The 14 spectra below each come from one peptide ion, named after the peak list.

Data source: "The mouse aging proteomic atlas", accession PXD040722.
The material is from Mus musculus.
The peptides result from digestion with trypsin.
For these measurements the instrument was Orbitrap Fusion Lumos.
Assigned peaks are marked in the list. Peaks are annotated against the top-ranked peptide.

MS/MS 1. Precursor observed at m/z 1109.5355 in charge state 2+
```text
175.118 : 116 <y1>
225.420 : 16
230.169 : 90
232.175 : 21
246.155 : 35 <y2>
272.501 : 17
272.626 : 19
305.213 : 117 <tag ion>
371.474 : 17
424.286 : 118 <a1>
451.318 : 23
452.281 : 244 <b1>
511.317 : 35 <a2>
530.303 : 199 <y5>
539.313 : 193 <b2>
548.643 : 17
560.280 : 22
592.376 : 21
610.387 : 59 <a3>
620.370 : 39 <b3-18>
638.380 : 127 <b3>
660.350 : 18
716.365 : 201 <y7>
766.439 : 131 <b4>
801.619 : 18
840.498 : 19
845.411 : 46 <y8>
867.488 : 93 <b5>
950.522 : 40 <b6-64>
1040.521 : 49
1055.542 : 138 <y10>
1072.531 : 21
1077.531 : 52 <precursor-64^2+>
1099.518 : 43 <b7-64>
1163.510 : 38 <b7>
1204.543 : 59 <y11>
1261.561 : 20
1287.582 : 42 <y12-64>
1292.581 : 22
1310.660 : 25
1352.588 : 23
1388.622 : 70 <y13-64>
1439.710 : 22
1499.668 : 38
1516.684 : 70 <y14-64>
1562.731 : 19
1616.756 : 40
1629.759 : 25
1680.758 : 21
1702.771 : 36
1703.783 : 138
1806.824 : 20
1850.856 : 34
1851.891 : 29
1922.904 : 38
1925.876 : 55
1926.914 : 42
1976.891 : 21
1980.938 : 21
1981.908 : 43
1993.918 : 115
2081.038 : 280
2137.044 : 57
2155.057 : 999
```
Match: [+304.2071]-FSVQTM[+15.9949]C[+45.9877]PIEGEGNIAR
Posterior probability: 90%
Protein's organism: Mus musculus

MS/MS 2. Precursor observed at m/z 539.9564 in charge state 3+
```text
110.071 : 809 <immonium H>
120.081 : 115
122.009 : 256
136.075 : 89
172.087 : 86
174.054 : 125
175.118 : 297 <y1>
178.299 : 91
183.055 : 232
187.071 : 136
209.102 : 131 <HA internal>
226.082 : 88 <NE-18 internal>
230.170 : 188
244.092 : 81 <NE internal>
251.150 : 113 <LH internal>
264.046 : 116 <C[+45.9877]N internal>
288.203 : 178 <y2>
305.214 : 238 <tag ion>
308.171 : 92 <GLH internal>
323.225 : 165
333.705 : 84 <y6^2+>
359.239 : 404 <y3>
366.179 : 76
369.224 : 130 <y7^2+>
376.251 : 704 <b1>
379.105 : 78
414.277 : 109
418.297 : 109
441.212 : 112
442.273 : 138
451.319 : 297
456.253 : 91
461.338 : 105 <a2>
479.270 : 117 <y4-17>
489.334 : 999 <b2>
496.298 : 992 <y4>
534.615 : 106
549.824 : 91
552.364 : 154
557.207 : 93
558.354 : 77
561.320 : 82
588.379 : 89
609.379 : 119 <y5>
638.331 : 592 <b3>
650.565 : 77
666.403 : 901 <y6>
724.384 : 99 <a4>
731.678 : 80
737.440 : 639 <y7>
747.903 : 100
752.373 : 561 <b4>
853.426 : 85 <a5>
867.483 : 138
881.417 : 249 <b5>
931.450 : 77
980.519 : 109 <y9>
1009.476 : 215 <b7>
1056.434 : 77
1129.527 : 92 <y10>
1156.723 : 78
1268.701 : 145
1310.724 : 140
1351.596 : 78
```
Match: [+304.2071]-ALC[+45.9877]NEAGLHALR
Posterior probability: 90%
Protein's organism: Mus musculus

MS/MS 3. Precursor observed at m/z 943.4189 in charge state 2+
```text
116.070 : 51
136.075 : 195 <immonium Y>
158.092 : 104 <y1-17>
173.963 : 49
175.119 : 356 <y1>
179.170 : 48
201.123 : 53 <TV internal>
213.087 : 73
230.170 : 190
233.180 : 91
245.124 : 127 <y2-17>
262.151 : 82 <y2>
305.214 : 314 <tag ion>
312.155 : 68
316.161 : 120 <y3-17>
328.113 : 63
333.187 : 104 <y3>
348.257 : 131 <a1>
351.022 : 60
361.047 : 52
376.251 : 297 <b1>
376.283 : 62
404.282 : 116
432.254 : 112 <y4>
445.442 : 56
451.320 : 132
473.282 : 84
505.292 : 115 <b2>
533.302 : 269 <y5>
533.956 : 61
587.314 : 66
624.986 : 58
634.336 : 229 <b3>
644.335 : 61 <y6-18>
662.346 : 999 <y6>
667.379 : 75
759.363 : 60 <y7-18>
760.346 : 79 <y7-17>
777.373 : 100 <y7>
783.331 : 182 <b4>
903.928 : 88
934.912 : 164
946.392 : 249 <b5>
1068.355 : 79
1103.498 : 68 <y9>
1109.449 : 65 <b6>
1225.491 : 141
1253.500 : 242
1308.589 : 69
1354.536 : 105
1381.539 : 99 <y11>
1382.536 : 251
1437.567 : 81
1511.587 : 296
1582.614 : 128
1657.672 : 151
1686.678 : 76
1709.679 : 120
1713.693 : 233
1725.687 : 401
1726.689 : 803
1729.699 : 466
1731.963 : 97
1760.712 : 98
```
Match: [+304.2071]-AEEC[+45.9877]YYDETVASR
Posterior probability: 90%
Protein's organism: Mus musculus

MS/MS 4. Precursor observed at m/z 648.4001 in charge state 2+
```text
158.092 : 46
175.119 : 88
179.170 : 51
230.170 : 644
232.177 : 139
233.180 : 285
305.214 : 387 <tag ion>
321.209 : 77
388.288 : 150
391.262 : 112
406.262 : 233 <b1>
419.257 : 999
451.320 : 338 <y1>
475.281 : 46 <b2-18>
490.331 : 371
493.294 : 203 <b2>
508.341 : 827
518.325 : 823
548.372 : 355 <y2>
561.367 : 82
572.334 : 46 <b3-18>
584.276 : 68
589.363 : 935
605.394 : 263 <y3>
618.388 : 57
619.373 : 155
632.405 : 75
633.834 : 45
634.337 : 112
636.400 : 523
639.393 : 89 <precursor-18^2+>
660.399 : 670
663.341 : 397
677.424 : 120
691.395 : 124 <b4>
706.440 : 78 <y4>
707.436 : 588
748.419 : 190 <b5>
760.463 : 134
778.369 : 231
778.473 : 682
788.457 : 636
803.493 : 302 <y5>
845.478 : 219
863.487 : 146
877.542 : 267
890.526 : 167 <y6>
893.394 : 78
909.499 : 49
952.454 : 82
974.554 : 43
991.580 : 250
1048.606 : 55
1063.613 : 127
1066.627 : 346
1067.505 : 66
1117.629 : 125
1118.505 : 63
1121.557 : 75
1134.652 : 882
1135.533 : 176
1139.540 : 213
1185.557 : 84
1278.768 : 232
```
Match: [TMTpro]-TSPTGPK[TMTpro]
Posterior probability: 90%
Chemical formula: C45[13C]14H100N10[15N]4O17
Mass error: +8.8 ppm
Matched intensity: 17%
Order taken from the database: none
Probable second peptide in the scan: [TMTpro]-AAAAQQK[TMTpro] [z=2] - b3 (518.325) | b4 (589.363) | y3 (707.436) | y4 (778.473) | b6 (845.478)

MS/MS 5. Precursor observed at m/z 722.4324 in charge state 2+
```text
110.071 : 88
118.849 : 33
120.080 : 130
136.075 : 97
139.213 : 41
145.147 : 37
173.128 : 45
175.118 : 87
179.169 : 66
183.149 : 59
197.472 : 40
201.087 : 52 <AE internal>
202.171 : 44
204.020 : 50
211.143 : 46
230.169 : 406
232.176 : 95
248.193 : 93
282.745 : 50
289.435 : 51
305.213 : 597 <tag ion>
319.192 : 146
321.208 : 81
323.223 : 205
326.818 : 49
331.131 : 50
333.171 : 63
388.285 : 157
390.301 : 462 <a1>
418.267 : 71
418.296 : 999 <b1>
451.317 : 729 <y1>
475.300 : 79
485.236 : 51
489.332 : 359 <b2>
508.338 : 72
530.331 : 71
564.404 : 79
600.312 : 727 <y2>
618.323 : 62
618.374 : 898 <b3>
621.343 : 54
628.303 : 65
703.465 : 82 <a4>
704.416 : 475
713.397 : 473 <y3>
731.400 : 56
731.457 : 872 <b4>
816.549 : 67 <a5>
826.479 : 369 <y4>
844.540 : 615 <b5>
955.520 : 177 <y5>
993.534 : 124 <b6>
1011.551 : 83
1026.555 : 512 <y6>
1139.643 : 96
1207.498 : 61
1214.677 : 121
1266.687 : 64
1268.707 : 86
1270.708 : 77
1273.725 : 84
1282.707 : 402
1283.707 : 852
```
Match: [+304.2071]-IAELLC[+45.9877]K[+304.2071]
Posterior probability: 90%
Protein's organism: Mus musculus

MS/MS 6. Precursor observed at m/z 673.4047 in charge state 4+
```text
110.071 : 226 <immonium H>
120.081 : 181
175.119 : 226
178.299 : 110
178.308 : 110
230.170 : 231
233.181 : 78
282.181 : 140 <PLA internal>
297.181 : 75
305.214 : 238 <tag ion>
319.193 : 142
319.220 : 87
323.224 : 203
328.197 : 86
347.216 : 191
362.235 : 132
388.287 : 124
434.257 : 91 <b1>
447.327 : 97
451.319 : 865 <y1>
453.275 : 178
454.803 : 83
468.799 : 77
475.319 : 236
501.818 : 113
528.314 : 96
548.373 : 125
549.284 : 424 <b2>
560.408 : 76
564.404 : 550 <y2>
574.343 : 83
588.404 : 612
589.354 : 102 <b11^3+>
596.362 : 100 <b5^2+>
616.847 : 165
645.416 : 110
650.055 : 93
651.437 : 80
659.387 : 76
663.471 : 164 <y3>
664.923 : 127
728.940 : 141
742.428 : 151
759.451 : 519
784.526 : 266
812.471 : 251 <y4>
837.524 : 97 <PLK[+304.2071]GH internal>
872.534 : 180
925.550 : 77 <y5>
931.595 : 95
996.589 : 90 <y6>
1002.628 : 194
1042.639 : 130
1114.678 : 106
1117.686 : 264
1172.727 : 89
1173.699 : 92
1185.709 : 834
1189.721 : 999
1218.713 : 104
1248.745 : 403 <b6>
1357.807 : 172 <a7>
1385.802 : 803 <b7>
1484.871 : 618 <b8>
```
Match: [+304.2071]-EDPLK[+304.2071]GHVPLALC[+45.9877]VLK[+304.2071]
Posterior probability: 90%
Protein's organism: Mus musculus

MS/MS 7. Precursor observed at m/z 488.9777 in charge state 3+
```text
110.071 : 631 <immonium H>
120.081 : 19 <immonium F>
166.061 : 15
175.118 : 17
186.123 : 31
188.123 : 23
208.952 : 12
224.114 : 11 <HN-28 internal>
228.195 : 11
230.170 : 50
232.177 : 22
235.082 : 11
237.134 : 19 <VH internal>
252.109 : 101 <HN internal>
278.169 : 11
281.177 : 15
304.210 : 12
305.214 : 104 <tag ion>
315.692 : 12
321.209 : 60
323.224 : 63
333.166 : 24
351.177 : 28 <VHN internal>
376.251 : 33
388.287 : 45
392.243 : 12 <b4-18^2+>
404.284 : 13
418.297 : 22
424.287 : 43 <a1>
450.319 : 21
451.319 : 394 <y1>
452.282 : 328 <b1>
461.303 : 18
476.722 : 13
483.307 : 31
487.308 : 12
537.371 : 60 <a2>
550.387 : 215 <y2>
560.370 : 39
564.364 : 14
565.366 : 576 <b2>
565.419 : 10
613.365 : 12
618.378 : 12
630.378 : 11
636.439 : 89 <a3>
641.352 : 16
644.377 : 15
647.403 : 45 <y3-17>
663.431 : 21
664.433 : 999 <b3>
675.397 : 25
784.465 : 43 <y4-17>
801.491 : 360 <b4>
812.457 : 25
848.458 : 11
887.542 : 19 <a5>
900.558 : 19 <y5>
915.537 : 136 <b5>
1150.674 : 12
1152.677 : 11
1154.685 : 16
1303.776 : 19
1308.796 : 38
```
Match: [TMTpro]-FLVHNVK[TMTpro]
Posterior probability: 99%
Chemical formula: C57[13C]14H115N13[15N]4O15
Mass error: +0.2 ppm
Matched intensity: 82%
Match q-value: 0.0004
Protein's organism: Mus musculus
Order taken from the database: none

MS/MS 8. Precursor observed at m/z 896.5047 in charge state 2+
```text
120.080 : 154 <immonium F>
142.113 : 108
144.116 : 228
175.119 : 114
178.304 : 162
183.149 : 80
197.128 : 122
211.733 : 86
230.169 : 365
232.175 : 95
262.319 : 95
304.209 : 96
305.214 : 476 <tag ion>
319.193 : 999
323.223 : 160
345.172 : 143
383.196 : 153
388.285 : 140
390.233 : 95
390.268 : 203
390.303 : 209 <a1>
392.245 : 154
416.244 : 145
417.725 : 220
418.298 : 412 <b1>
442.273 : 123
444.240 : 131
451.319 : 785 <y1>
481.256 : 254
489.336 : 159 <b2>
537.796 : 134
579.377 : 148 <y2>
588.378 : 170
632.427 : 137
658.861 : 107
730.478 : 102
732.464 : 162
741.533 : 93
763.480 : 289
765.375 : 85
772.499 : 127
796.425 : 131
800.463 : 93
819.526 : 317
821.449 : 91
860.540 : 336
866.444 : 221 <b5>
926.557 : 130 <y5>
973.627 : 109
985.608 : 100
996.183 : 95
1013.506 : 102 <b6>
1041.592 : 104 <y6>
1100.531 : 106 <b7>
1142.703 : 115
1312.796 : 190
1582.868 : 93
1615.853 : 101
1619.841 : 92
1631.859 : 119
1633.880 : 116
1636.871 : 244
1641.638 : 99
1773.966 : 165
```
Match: [+304.2071]-IAC[+45.9877]LDFSLQK[+304.2071]
Posterior probability: 90%
Protein's organism: Mus musculus

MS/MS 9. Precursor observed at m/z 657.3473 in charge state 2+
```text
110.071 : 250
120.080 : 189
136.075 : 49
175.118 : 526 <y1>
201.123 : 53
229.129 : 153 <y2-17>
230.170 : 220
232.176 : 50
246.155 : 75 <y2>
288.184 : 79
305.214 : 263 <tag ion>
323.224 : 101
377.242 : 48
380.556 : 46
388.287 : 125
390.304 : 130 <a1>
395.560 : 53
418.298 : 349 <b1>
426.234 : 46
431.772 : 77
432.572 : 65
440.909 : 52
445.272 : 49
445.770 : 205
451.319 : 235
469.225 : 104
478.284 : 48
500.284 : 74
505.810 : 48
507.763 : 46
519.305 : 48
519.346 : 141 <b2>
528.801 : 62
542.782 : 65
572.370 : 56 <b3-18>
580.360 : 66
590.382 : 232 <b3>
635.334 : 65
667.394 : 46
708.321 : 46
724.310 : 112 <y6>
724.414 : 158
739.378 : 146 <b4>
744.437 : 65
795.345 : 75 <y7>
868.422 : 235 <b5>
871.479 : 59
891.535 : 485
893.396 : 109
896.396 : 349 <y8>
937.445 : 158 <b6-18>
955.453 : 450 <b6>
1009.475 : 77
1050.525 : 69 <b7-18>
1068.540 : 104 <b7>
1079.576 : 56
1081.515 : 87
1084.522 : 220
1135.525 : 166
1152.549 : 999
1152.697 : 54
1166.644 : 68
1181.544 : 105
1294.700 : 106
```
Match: [+304.2071]-LTAC[+45.9877]ESLAR
Posterior probability: 90%
Protein's organism: Mus musculus

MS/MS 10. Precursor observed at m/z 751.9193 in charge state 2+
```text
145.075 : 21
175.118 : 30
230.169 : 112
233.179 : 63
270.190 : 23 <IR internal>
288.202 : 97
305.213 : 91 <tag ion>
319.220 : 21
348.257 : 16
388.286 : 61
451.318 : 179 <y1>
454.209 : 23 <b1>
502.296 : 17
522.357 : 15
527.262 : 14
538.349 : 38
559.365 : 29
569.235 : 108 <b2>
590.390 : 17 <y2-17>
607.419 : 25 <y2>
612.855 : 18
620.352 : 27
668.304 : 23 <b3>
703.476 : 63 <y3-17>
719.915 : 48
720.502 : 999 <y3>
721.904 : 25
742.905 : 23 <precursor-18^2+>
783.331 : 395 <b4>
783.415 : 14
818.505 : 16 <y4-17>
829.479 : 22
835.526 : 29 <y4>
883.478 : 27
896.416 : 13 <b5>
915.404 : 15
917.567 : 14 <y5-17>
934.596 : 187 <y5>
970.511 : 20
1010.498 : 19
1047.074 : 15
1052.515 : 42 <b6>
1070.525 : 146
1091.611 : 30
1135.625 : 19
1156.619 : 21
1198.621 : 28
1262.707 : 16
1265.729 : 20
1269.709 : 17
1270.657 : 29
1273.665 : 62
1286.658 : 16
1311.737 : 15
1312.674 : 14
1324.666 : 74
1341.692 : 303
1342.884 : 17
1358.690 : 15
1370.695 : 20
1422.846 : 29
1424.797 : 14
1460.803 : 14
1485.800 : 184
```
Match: [+304.2071]-C[+45.9877]DVDIRK[+304.2071]
Posterior probability: 90%

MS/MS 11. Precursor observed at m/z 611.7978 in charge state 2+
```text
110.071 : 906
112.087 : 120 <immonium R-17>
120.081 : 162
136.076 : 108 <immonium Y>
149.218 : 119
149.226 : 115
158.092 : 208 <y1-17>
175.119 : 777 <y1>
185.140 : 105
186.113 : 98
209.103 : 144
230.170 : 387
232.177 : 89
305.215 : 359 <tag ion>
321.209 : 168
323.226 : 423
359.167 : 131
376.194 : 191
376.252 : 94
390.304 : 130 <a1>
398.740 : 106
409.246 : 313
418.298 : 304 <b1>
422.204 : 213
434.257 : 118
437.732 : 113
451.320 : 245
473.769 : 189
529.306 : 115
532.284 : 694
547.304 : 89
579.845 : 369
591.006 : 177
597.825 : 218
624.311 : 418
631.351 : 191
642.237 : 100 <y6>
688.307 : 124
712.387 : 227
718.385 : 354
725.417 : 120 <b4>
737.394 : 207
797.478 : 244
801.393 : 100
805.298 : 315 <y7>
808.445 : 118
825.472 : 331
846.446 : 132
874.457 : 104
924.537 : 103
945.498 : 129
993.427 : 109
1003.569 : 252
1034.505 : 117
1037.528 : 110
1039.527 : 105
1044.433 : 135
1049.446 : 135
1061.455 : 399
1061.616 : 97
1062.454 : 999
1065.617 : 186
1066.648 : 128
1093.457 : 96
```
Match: [+304.2071]-LYGSSC[+45.9877]SR
Posterior probability: 90%
Protein's organism: Mus musculus

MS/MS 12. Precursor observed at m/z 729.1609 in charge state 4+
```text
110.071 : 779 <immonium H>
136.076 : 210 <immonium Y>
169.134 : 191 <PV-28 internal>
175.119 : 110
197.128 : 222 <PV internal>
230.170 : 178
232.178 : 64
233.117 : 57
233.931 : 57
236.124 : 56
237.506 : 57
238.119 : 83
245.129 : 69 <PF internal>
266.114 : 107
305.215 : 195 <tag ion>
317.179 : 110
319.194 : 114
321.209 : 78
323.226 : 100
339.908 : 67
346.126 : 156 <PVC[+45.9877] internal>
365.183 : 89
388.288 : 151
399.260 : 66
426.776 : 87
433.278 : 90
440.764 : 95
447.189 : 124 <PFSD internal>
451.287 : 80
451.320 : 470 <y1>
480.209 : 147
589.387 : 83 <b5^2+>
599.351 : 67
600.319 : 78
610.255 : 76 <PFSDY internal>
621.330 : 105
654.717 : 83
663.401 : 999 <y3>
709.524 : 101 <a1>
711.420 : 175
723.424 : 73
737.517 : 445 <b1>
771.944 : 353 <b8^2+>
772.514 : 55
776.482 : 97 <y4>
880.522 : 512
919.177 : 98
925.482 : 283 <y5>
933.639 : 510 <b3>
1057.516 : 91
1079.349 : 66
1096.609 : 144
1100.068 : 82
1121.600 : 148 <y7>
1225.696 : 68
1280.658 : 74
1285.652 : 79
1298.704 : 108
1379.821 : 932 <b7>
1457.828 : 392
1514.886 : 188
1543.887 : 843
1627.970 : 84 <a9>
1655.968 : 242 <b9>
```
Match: [+304.2071]-K[+304.2071]PVPFSDYIHPVC[+45.9877]LPDK[+304.2071]
Posterior probability: 90%
Protein's organism: Mus musculus

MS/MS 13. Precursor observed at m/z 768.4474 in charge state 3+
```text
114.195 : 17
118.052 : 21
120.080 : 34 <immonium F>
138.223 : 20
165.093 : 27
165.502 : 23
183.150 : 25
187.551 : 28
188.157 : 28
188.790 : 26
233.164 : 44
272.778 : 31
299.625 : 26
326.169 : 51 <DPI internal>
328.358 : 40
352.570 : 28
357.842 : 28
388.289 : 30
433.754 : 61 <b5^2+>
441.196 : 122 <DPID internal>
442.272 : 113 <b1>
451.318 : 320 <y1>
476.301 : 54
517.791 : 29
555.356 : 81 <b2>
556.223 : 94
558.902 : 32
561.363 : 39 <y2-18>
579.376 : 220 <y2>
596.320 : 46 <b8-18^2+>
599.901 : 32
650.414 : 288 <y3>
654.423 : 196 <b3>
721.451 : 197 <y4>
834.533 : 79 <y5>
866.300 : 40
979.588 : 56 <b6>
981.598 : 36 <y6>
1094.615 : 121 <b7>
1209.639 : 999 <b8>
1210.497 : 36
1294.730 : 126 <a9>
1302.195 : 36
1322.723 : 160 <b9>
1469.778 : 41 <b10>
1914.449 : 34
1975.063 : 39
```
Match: [TMTpro]-HLVDPIDDIFLAAQK[TMTpro]
Posterior probability: 99%
Chemical formula: C94[13C]14H173N21[15N]4O29
Mass error: +0.9 ppm
Matched intensity: 80%
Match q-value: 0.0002
Protein's organism: Mus musculus
Order taken from the database: D4-P5

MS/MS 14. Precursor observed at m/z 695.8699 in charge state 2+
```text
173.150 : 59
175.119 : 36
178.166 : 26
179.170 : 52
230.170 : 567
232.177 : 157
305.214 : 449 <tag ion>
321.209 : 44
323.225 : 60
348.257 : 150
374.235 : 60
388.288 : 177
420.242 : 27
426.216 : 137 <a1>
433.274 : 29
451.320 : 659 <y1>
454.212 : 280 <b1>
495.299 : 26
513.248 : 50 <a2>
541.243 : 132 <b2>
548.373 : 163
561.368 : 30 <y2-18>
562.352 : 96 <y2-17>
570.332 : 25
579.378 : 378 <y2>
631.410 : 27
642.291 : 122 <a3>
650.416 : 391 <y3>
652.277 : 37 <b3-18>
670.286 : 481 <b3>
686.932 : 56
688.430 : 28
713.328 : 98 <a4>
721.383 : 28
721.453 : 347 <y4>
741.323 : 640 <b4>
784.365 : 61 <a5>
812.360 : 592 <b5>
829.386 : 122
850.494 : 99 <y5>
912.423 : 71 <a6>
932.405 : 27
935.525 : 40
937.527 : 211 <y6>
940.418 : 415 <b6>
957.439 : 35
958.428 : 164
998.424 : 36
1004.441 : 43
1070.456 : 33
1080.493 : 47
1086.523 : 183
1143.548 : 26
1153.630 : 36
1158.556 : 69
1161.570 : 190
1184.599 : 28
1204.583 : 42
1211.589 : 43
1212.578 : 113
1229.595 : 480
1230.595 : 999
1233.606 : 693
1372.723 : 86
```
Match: [+304.2071]-C[+45.9877]SEAAQK[+304.2071]
Posterior probability: 90%